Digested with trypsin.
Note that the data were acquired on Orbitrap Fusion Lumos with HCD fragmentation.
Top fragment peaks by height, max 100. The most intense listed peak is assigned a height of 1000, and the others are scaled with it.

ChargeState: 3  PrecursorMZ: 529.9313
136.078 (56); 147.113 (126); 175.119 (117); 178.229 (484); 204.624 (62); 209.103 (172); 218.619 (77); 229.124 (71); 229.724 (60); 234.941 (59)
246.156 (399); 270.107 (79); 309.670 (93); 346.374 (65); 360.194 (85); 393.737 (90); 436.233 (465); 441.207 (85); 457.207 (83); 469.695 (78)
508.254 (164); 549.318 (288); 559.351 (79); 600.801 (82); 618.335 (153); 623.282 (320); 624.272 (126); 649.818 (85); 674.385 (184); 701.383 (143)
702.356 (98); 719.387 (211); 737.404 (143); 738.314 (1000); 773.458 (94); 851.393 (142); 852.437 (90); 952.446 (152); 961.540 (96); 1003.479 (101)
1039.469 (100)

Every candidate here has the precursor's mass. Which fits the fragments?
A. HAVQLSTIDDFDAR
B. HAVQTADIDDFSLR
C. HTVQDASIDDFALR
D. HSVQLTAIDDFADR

Answer: A, HAVQLSTIDDFDAR. Matched b and y fragment ions: 13 for A, 4 for B, 2 for C and 7 for D.

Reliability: 99%
Fragment assignments:
- y1, 175.119
- b2, 209.103
- b4++, 218.619
- y2, 246.156
- b6-H2O++, 309.670
- b7-H2O++, 360.194
- b4, 436.233
- y4, 508.254
- b5, 549.318
- b6-H2O, 618.335
- y5, 623.282
- b7-H2O, 719.387
- b7, 737.404
- y6, 738.314
- y7, 851.393
- y8, 952.446
- y9, 1039.469